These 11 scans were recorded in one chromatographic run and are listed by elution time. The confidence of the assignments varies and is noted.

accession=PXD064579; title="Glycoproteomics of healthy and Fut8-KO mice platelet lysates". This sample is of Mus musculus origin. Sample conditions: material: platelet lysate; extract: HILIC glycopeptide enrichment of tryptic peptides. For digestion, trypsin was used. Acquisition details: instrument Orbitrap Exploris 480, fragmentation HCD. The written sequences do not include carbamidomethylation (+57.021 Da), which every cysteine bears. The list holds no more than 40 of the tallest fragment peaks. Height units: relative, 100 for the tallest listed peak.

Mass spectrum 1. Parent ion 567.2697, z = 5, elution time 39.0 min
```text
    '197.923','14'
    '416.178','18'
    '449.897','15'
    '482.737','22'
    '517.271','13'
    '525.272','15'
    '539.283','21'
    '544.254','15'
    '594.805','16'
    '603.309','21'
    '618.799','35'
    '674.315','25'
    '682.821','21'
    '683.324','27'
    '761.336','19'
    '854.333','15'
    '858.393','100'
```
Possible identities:
* KKNGNYCVLQM[Oxidation]DQSYKPDENEVR as its M+1 isotope 0.90
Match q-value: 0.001
Source protein: Bifunctional purine biosynthesis protein ATIC (Atic, Q9CWJ9)
Fragment assignments: 482.737 b8^2, 517.271 y4, 525.272 b5-17, 539.283 b9^2, 594.805 b10-17^2, 603.309 b10^2, 618.799 y10^2, 674.315 y11-17^2, 682.821 y11^2, 683.324 y11^2 M+1, 761.336 y6, 858.393 y7

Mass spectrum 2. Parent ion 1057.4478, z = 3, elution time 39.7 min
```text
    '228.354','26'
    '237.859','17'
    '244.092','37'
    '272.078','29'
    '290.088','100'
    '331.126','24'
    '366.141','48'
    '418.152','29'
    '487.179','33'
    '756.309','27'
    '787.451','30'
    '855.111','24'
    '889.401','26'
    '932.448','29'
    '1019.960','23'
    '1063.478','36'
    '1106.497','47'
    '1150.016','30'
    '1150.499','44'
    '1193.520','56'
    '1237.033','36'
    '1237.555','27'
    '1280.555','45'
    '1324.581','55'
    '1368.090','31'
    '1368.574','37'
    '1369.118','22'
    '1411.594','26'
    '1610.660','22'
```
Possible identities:
* SSSSSSSSSSSSSSSSSSSSSSSGADHGELEVLK as its M+1 isotope 0.60
Fragment assignments: 244.092 b3-18, 331.126 b4-18, 418.152 b5-18, 787.451 y7, 932.448 y19^2, 1106.497 y23^2, 1150.016 y24^2, 1193.520 y25^2, 1237.033 y26^2, 1280.555 y27^2

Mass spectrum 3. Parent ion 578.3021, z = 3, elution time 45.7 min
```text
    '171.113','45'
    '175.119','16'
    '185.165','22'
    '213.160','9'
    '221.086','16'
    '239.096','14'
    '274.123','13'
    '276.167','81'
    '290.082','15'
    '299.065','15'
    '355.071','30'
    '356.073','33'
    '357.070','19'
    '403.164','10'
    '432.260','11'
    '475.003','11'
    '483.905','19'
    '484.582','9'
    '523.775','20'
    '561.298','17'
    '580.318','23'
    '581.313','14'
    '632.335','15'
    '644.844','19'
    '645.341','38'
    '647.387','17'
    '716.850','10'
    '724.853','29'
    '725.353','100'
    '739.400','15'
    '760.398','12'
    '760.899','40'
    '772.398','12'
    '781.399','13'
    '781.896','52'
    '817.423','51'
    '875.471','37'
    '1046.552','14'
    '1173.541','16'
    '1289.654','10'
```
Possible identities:
* VALCELGNPMKKDTR as its M+1 isotope 0.99
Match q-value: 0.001
Fragment assignments: 171.113 b2, 175.119 y1, 274.123 int LC, 276.167 y2, 290.082 int CE, 403.164 int LCE, 523.775 y9^2, 580.318 y10^2, 644.844 y11^2, 645.341 y11^2 M+1, 647.387 y5, 724.853 y12^2, 725.353 y12^2 M+1, 772.398 y13-18^2, 781.399 y13^2, 781.896 y13^2 M+1, 875.471 y7, 1046.552 y9

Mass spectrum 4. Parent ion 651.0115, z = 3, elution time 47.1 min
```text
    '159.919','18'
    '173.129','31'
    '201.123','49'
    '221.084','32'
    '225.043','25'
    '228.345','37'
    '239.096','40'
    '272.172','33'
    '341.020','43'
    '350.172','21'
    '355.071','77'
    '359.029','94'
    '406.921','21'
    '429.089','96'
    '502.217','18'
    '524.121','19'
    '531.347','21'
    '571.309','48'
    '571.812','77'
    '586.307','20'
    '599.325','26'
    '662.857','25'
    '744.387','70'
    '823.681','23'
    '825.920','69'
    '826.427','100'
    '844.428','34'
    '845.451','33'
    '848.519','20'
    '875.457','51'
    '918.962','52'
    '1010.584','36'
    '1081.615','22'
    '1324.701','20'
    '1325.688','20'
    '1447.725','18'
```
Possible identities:
* ISVYYNEAYGKKYVPR as its M+1 isotope 0.99
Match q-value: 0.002
Source protein: Tubulin beta-1 chain (Tubb1, A2AQ07)
Fragment assignments: 173.129 a2, 201.123 b2, 272.172 y2, 350.172 int SVY, 662.857 y11^2, 744.387 y12^2, 825.920 y13^2, 826.427 y13^2 M+1, 875.457 y14^2, 918.962 y15^2, 1010.584 y8, 1081.615 y9, 1324.701 y11

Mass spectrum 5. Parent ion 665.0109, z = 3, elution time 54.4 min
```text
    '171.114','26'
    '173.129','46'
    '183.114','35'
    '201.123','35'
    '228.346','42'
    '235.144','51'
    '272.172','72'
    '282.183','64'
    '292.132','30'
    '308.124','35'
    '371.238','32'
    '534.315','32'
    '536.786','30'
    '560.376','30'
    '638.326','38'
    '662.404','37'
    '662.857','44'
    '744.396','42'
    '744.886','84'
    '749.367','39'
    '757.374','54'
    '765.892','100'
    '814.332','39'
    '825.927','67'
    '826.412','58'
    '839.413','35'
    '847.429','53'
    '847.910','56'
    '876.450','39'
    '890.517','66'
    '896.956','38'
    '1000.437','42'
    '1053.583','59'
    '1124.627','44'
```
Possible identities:
* ISVYYNEAYGK[Carbamyl]KYVPR 0.70
* ISVYYNEAYGKK[Carbamyl]YVPR 0.15
Positional isomers that this scan does not fully resolve.
Source protein: Tubulin beta-1 chain (Tubb1, A2AQ07)
Fragment assignments, assuming the first: 173.129 a2, 183.114 b2-18, 201.123 b2, 272.172 y2, 282.183 b3-18, 292.132 int AYG, 371.238 y3, 662.404 y5, 757.374 y12-17^2, 765.892 y12^2, 847.429 y13^2, 890.517 y7, 896.956 y14^2, 1053.583 y8, 1124.627 y9

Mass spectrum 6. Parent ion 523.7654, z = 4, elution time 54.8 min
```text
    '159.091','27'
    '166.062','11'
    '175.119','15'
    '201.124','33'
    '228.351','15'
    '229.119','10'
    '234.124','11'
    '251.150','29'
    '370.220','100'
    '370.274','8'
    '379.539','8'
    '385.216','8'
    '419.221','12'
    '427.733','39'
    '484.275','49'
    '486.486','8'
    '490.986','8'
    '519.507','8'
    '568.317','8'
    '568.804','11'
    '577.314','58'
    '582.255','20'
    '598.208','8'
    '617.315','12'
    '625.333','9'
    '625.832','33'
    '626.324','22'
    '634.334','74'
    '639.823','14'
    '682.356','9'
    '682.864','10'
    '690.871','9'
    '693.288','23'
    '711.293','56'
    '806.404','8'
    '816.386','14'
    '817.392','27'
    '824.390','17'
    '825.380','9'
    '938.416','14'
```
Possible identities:
* LHTDDELNWLDHGRTLR as its M+1 isotope 0.99
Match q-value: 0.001
Source protein: Talin-1 (Tln1, P26039)
Fragment assignments: 159.091 imm W, 175.119 y1, 201.124 int LD-28, 229.119 int LD, 251.150 b2, 370.220 y6^2, 385.216 y9^3, 419.221 y7-17^2, 427.733 y7^2, 484.275 y8^2, 568.317 y9-18^2, 568.804 y9-17^2, 577.314 y9^2, 582.255 b5, 625.333 y10-18^2, 625.832 y10-18^2 M+1, 634.334 y10^2, 682.356 y11-17^2, 690.871 y11^2, 693.288 b6-18, 711.293 b6, 938.416 b8

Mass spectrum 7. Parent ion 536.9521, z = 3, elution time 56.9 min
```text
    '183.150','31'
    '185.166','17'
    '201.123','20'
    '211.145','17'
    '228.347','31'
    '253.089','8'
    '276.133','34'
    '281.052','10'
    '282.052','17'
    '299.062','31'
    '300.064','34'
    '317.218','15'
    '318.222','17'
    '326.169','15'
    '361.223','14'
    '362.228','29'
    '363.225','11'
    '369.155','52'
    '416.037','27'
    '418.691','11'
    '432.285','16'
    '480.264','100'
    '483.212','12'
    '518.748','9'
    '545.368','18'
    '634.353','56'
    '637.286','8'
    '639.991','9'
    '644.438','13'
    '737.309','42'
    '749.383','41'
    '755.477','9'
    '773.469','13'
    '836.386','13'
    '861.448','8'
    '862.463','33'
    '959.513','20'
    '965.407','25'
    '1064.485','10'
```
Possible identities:
* PGVHCADVEVIATLK 0.90
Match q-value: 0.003
Source protein: Chemokine subfamily B Cys-X-Cys (Ppbp, Q9EQI5)
Fragment assignments: 369.155 b7^2, 418.691 b8^2, 432.285 y4, 483.212 b9^2, 545.368 y5, 644.438 y6, 737.309 b7, 755.477 y7-18, 773.469 y7, 836.386 b8, 965.407 b9, 1064.485 b10

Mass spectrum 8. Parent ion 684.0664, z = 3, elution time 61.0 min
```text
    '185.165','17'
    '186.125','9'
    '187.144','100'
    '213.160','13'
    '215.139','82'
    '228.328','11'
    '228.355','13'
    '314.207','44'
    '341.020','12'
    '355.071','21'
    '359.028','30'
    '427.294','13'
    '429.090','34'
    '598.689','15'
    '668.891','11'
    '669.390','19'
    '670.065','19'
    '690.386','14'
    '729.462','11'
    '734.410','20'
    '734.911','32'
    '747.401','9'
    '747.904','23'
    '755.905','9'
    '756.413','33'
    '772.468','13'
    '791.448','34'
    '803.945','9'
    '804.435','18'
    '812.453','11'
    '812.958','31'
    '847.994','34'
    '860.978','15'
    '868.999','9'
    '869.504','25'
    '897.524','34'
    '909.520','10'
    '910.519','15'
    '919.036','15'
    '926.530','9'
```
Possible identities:
* TLVLLMGKEGVHGGLINK[Carbamyl]K 0.20
* TLVLLMGKEGVHGGLINKK[Carbamyl] 0.15
Positional isomers that this scan does not fully resolve.
Fragment assignments, assuming the first: 187.144 a2, 215.139 b2, 314.207 b3, 427.294 b4, 690.386 y13^2, 747.401 y14-17^2, 755.905 y14^2, 772.468 y7, 803.945 y15-17^2, 812.453 y15^2, 868.999 y16^2, 909.520 y8

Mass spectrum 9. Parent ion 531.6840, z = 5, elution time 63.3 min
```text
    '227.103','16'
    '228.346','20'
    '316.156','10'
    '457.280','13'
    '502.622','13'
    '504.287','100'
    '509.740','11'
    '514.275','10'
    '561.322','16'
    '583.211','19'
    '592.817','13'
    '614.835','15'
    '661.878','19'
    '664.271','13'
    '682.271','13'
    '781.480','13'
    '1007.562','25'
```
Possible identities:
* LKGSAPSDM[Oxidation]LDSLTTIPELKDHLR as its M+1 isotope 0.60
Fragment assignments: 227.103 int PE, 457.280 b5, 504.287 y8^2, 661.878 y11^2, 1007.562 y8

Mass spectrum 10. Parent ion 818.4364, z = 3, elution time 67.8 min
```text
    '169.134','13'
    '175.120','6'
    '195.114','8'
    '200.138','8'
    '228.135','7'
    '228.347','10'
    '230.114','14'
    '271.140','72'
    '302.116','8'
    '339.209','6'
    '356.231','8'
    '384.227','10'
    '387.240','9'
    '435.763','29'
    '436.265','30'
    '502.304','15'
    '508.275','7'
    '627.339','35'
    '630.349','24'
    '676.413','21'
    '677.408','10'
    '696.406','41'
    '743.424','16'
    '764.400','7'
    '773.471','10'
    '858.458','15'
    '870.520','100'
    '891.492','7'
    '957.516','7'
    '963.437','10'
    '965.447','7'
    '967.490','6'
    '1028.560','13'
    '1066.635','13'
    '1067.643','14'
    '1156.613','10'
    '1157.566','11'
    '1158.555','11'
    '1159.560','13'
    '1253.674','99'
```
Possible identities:
* TQPPPPPPLPGM[Oxidation]CPVPPPPPLPR as its M+1 isotope 0.80
* TQPPPPPPLP[Oxidation]GMCPVPPPPPLPR as its M+1 isotope 0.10
Positional isomers that this scan does not fully resolve.
Source protein: Inverted formin-2 (Inf2, E9QLA5)
Fragment assignments, assuming the first: 175.120 y1, 230.114 b2, 302.116 int PGM[Oxidation], 387.240 y7^2, 435.763 y8^2, 436.265 y8^2 M+1, 502.304 int PPPPL, 676.413 y6, 764.400 y14^2, 773.471 y7, 870.520 y8, 1066.635 y10, 1067.643 y10 M+1

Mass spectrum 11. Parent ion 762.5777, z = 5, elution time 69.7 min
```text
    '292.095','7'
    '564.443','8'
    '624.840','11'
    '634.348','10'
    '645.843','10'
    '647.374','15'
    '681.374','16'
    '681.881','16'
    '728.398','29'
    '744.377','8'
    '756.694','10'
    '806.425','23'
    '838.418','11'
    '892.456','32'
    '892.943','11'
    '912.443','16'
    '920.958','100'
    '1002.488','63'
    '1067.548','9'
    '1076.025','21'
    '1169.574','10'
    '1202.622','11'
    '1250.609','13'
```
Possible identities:
* IEGSNKVPVDPATYGQFYGGDSYIILYNYRHGGR as its M+2 isotope 0.60
Fragment assignments: 624.840 y10^2, 645.843 b13-18^2, 681.374 y11^2, 681.881 y11^2 M+1, 728.398 b7, 806.425 y13^2, 892.456 y15^2, 912.443 y16-17^2, 920.958 y16^2, 1002.488 y17^2, 1076.025 y18^2